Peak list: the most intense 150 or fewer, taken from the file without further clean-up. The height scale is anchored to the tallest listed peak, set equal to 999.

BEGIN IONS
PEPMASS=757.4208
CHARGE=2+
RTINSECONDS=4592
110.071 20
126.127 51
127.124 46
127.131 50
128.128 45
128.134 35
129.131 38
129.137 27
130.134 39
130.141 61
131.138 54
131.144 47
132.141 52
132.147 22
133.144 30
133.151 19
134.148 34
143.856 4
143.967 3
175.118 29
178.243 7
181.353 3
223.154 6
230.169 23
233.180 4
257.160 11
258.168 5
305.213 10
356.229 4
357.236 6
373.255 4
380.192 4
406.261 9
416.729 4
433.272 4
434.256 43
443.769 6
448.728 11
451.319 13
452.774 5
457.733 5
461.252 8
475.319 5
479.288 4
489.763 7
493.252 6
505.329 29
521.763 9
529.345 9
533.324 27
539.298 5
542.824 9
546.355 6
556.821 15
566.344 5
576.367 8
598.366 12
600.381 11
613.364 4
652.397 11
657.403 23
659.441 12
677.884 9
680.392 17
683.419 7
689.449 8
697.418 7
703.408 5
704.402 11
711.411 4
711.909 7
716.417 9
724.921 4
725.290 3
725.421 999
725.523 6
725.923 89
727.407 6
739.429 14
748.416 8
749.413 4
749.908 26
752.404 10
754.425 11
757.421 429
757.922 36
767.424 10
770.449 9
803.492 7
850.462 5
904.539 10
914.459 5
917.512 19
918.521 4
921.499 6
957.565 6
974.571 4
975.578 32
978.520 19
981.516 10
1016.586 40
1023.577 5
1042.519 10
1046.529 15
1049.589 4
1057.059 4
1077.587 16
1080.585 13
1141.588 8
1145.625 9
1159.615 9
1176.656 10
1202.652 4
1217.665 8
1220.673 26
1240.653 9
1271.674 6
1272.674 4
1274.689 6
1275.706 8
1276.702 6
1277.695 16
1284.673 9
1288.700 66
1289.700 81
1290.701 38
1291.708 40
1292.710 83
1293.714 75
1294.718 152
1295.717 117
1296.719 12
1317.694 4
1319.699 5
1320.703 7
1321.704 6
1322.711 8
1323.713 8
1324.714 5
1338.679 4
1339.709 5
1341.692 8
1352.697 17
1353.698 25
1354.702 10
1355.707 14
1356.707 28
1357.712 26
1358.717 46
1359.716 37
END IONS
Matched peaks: 175.12 y1, 373.26 y3, 529.35 y5, 600.38 y6, 981.52 y9, 1080.59 y10, 434.26 b1, 533.32 b2, 680.39 b3, 767.42 b4, 914.46 b5, 1042.52 b7, 1141.59 b8, 1240.65 b9, 257.16 y2-NH3, 356.23 y3-NH3, 683.42 y7-CH4SO, 770.45 y8-CH4SO, 917.51 y9-CH4SO, 1016.59 y10-CH4SO, 850.46 b5-CH4SO, 921.50 b6-CH4SO, 978.52 b7-CH4SO, 1077.59 b8-CH4SO, 1176.66 b9-CH4SO, 406.26 a1, 505.33 a2, 652.40 a3, 739.43 a4, 725.42 precursor-CH4SO 2+, 748.42 precursor-H2O 2+, 757.42 precursor 2+, 305.21 cleaved tag, 126.13 tag reporter, 127.12 tag reporter, 127.13 tag reporter, 128.13 tag reporter, 128.13 tag reporter, 129.13 tag reporter, 129.14 tag reporter, 130.13 tag reporter, 130.14 tag reporter, 131.14 tag reporter, 131.14 tag reporter, 132.14 tag reporter, 132.15 tag reporter, 133.14 tag reporter, 133.15 tag reporter, 134.15 tag reporter, 725.92 precursor-CH4SO 2+ iso1, 757.92 precursor 2+ iso1, 918.52 y9-CH4SO iso1
Peptide call: [+304.2071]-EVFSM[+15.9949]AGVVVR
Confidence in the match: 0.90
Formula: C61[13C]7H113N15[15N]2O19S
Explained intensity: 63%
Bond coverage: 10 of 10
Protein match: Heterogeneous nuclear ribonucleoprotein M (HNRNPM, P52272)

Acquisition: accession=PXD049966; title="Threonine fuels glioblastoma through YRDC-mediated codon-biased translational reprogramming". The sample under study is from Homo sapiens. Recorded for this sample: strain: GSC456; material: glioblastoma stem cells; health: glioblastoma; fraction: 04. The peptides come from proteins digested with trypsin. Acquisition details: instrument Orbitrap Fusion Lumos, fragmentation HCD.